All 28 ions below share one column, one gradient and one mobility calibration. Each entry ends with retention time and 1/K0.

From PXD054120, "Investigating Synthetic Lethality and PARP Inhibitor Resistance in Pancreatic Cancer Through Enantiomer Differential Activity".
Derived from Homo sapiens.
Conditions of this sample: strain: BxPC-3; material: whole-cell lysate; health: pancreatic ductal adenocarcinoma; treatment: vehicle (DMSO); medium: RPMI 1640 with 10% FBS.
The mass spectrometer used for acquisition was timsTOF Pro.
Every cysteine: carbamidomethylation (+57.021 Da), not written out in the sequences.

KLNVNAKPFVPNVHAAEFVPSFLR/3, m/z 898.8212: 44.8 min, 1/K0 0.993
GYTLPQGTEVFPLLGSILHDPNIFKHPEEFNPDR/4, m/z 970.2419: 55.1 min, 1/K0 1.061
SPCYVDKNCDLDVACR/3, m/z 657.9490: 23.3 min, 1/K0 0.826
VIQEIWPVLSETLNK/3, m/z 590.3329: 50.2 min, 1/K0 0.842
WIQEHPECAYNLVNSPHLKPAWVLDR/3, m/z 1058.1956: 38.2 min, 1/K0 1.031
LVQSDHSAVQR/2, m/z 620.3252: 11.4 min, 1/K0 0.927
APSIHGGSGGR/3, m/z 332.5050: 10.3 min, 1/K0 0.674
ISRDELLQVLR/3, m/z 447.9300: 35.7 min, 1/K0 0.759
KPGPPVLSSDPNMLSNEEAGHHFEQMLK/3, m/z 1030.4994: 34.5 min, 1/K0 1.010
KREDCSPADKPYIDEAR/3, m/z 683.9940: 14.6 min, 1/K0 0.829
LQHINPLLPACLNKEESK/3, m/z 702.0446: 28.8 min, 1/K0 0.972
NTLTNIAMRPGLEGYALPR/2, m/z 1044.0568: 38.3 min, 1/K0 1.197
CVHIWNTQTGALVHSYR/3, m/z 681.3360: 27.9 min, 1/K0 0.937
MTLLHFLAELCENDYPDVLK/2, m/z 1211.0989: 57.9 min, 1/K0 1.242
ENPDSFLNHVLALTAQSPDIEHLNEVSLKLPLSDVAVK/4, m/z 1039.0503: 56.7 min, 1/K0 1.143
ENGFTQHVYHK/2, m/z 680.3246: 13.6 min, 1/K0 0.938
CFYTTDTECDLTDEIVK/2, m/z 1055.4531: 39.3 min, 1/K0 1.152
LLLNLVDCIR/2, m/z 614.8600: 45.9 min, 1/K0 0.923
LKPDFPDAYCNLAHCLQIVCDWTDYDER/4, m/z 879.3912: 52.2 min, 1/K0 0.898
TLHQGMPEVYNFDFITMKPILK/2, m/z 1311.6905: 46.4 min, 1/K0 1.320
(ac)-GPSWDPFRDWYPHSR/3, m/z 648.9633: 40.5 min, 1/K0 0.839
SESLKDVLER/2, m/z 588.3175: 25.4 min, 1/K0 0.888
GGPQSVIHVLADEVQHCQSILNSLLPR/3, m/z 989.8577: 57.1 min, 1/K0 1.058
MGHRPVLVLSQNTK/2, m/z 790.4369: 31.0 min, 1/K0 1.023
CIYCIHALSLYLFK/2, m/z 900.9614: 47.2 min, 1/K0 1.138
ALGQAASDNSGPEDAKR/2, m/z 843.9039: 13.1 min, 1/K0 1.063
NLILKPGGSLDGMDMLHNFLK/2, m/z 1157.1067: 47.7 min, 1/K0 1.254
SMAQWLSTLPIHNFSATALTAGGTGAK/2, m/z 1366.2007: 51.6 min, 1/K0 1.356